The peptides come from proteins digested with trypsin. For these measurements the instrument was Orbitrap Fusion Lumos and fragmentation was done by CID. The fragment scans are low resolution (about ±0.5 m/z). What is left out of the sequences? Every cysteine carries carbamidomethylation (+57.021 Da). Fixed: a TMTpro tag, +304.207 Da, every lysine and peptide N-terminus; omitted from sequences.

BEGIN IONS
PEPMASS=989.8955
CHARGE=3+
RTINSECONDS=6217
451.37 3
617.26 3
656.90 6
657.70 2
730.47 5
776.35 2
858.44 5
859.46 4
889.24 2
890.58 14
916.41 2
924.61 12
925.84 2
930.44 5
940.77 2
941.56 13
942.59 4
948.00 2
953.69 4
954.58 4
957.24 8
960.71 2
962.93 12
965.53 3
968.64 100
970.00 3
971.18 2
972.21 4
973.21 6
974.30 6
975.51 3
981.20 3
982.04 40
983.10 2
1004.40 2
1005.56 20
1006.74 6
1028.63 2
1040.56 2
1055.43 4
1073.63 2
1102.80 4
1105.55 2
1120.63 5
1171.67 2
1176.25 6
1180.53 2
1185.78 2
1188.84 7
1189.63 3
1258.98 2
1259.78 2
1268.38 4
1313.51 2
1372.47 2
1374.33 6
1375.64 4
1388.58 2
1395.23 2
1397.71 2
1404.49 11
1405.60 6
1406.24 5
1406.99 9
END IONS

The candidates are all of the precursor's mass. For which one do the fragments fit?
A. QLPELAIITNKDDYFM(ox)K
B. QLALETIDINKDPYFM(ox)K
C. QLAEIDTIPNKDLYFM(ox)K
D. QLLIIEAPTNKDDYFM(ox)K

B = QLALETIDINKDPYFM(ox)K. Count the b and y ions that match: 7 for A, 19 for B, 12 for C and 7 for D.

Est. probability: 0.99
Peak identities:
y(1): 451.37
b(3): 617.26
b(4): 730.47
y(9)^2+ or y(4)-H2O: 890.58
b(11)^2+: 924.61
y(10)^2+: 948.00
b(12)^2+: 982.04
y(5): 1005.56
y(5) M+1: 1006.74
b(7): 1073.63
y(6): 1120.63
y(14)^2+: 1176.25
b(15)^2+: 1185.78
b(8): 1188.84
y(16)^2+: 1268.38